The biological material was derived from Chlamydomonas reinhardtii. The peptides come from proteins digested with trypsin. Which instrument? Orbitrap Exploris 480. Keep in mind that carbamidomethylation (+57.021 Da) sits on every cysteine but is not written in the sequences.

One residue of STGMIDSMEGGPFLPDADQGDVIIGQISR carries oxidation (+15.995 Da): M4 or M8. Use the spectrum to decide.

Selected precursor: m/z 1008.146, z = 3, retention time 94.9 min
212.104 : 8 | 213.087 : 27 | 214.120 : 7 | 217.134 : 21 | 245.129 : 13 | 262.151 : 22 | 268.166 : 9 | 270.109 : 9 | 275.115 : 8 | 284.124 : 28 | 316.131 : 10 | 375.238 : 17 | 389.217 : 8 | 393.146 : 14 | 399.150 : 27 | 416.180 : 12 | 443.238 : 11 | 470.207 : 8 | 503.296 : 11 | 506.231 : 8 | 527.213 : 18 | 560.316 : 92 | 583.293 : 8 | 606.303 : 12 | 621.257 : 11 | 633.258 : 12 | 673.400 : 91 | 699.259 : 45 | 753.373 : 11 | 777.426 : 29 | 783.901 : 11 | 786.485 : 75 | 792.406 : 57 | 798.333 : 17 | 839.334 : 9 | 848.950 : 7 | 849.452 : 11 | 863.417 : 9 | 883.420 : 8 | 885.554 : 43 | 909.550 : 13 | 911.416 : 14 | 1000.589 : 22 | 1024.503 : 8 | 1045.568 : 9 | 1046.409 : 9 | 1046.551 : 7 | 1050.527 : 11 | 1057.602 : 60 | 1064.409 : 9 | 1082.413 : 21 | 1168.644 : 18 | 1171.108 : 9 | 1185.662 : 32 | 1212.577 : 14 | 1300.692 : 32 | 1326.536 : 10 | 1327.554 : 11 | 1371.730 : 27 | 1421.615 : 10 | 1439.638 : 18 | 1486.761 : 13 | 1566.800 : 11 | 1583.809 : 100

b_4 at 393.146, b_5 at 506.231 and b_6 at 621.257 will fit M4 but will not fit M8. Assigned site M4: STGM(+15.99)IDSMEGGPFLPDADQGDVIIGQISR.

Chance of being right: 0.99
Fragment ions: 212.104 is int(GGP); 213.087 is int(PD); 245.129 is y_2-NH3; 262.151 is y_2; 284.124 is int(PDA); 375.238 is y_3; 393.146 is b_4; 399.150 is int(PDAD); 503.296 is y_4; 506.231 is b_5; 527.213 is int(PDADQ); 560.316 is y_5; 621.257 is b_6; 673.400 is y_6; 783.901 is y_15-NH3^2; 786.485 is y_7; 792.406 is y_15^2; 839.334 is b_8; 848.950 is y_16^2; 849.452 is y_16^2 isotope; 885.554 is y_8; 1000.589 is y_9; 1057.602 is y_10; 1064.409 is b_11-H2O; 1082.413 is b_11; 1168.644 is y_11-NH3; 1185.662 is y_11; 1300.692 is y_12; 1326.536 is b_13; 1371.730 is y_13; 1421.615 is b_14-H2O; 1439.638 is b_14; 1486.761 is y_14; 1566.800 is y_15-NH3; 1583.809 is y_15